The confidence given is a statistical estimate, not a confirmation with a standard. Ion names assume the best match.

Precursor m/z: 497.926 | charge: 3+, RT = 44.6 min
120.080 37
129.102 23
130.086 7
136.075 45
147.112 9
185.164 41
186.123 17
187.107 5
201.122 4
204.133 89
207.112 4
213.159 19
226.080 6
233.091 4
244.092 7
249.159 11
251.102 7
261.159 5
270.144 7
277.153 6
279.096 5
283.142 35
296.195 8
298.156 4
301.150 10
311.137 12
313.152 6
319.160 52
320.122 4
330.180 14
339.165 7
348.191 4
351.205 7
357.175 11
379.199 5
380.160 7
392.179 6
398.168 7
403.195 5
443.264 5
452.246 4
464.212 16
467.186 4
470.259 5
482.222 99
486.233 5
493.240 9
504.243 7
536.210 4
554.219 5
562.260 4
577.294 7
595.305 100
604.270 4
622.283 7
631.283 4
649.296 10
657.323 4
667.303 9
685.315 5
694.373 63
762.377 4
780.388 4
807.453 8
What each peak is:
147.112 y1+
204.133 y2+
319.160 y3+
482.222 y4+
595.305 y5+
298.156 y5++
694.373 y6+
807.453 y7+
311.137 b2+
398.168 b3+
685.315 b6+
129.102 y1-H2O+
130.086 y1-NH3+
186.123 y2-H2O+
187.107 y2-NH3+
301.150 y3-H2O+
464.212 y4-H2O+
577.294 y5-H2O+
380.160 b3-H2O+
467.186 b4-H2O+
554.219 b5-H2O+
667.303 b6-H2O+
780.388 b7-H2O+
283.142 a2+
657.323 a6+
185.164 int(LV-CO)
201.122 int(SL)
213.159 int(LV)
233.091 int(YS-H2O)
249.159 int(IY-CO)
251.102 int(YS)
277.153 int(IY)
279.096 int(YD)
392.179 int(IYD)
120.080 immonium F
136.075 immonium Y
Proposed sequence: FYSSSLLVIYDGK 99%
Modifications: none; Chemical formula: C71H106N14O21

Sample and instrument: In terms of species, the sample is from Homo sapiens. The sample was digested using trypsin. MS/MS fragmentation: HCD.